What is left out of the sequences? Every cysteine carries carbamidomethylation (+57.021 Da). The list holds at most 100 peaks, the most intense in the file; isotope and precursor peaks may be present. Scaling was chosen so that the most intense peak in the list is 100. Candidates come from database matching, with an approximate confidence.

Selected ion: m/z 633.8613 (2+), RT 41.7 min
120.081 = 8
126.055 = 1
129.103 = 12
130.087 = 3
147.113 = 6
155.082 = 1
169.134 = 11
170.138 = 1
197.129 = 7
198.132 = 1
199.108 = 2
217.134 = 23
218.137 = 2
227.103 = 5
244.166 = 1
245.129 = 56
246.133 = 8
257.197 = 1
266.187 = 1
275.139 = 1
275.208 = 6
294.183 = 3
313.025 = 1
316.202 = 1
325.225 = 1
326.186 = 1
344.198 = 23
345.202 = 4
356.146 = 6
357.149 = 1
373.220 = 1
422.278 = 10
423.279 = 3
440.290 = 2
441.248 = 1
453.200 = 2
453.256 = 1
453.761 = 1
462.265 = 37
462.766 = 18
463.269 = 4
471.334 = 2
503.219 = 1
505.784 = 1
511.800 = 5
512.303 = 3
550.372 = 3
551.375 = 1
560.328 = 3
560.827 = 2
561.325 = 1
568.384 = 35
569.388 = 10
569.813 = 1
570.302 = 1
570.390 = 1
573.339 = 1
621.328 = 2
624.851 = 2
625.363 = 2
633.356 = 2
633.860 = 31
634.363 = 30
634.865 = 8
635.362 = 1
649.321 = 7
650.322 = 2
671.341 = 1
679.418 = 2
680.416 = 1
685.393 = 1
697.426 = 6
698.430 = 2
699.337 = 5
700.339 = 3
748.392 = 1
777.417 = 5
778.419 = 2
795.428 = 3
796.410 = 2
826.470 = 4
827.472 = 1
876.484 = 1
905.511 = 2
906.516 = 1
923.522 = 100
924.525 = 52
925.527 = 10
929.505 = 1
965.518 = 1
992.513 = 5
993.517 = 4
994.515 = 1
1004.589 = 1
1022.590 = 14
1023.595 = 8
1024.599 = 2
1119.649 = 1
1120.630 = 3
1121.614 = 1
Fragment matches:
923.522  y(8)+
245.129  b(2)+
924.525  y(8)+ M+1
462.265  y(8)++
568.384  y(5)+
633.860  p++
634.363  p++ M+1
217.134  a(2)+
344.198  b(3)+
462.766  y(8)++ M+1
1022.590  y(9)+
129.103  y(1)-H2O+
169.134  internal PV-CO
925.527  y(8)+ M+2
569.388  y(5)+ M+1
422.278  internal PPVK
246.133  b(2)+ M+1
634.865  p++ M+2
1023.595  y(9)+ M+1
120.081  imm. F
649.321  internal PVPEEP
197.129  internal PV
697.426  y(6)+
147.113  y(1)+
275.208  y(2)+
356.146  internal PEE
511.800  y(9)++
992.513  b(9)+
699.337  b(6)+
227.103  internal PE
345.202  b(3)+ M+1
826.470  y(7)+
993.517  b(9)+ M+1
463.269  y(8)++ M+2
512.303  y(9)++ M+1
560.328  y(10)++
130.087  y(1)-NH3+
700.339  b(6)+ M+1
294.183  internal PVP
423.279  internal PPVK M+1
679.418  y(6)-H2O+
471.334  y(4)+
218.137  a(2)+ M+1
698.430  y(6)+ M+1
905.511  y(8)-H2O+
560.827  y(10)++ M+1
650.322  internal PVPEEP M+1
624.851  p-H2O++
199.108  internal PE-CO
1024.599  y(9)+ M+2
453.200  internal PEEP
827.472  y(7)+ M+1
906.516  y(8)-H2O+ M+1
570.390  y(5)+ M+2
1119.649  y(10)+
680.416  y(6)-H2O+ M+1
326.186  b(3)-H2O+
441.248  b(4)+
325.225  internal PVK
316.202  a(3)+
994.515  b(9)+ M+2
671.341  a(6)+
635.362  p++ M+3
170.138  internal PV-CO M+1
561.325  y(10)++ M+2
257.197  y(2)-H2O+
453.256  y(8)-H2O++
357.149  internal PEE M+1
198.132  internal PV M+1
1004.589  y(9)-H2O+
Shortlist:
  FPVPEEPPVKK (confidence 99%)
Elemental formula: C61H95N13O16
Precursor mass error: +4.8 ppm
Explained intensity: 94%
Bonds covered: 9 of 10
Taxon: Homo sapiens

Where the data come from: Sampled organism(s): Homo sapiens. Fragmented by HCD.